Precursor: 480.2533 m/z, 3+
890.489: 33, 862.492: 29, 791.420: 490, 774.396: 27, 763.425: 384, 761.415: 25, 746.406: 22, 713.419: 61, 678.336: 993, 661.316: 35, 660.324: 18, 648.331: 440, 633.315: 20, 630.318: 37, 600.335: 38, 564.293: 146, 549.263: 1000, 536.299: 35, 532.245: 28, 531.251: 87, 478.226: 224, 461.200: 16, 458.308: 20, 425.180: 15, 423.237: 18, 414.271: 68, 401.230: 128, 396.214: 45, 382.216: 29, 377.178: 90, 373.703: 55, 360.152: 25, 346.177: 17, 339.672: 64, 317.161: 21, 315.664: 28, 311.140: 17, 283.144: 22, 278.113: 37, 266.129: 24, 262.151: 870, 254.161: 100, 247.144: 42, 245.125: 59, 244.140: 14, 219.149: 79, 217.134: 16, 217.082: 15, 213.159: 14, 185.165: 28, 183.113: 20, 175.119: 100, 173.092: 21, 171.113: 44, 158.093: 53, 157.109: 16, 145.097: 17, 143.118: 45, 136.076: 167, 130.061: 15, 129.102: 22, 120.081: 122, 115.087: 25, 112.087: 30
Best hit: RPFYNIVATDSR
Posterior probability: 0.99
Modifications: none; Calculated monoisotopic mass: 1437.7365 Da; Bond coverage: 10 of 11; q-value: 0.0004; Source protein: Small ribosomal subunit protein bS16 (rpsP, Q2SY01)
Assigned peaks:
- 175.12: y1
- 262.15: y2
- 377.18: y3
- 478.23: y4
- 549.26: y5
- 648.33: y6
- 761.42: y7
- 254.16: b2
- 401.23: b3
- 564.29: b4
- 678.34: b5
- 339.67: b5++
- 791.42: b6
- 396.21: b6++
- 890.49: b7
- 157.11: y1-H2O
- 158.09: y1-NH3
- 244.14: y2-H2O
- 245.13: y2-NH3
- 360.15: y3-NH3
- 461.20: y4-NH3
- 531.25: y5-H2O
- 266.13: y5-H2O++
- 630.32: y6-H2O
- 315.66: y6-H2O++
- 633.32: y11-NH3++
- 660.32: b5-H2O
- 661.32: b5-NH3
- 774.40: b6-NH3
- 536.30: a4
- 763.43: a6
- 862.49: a7
- 143.12: int. VA-CO
- 145.10: int. AT-CO
- 171.11: int. VA
- 173.09: int. AT
- 185.17: int. IV-CO
- 213.16: int. IV
- 217.08: int. TD
- 278.11: int. YN
- 283.14: int. FY-CO
- 311.14: int. FY
- 425.18: int. FYN
- 112.09: R-NH3 immonium
- 120.08: F immonium
- 136.08: Y immonium

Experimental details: Species listed for the study: Homo sapiens and Burkholderia thailandensis. The sample: extract: total lysate (input); fraction: gel band 10. Protease for the digest: trypsin. Instrument: Q Exactive.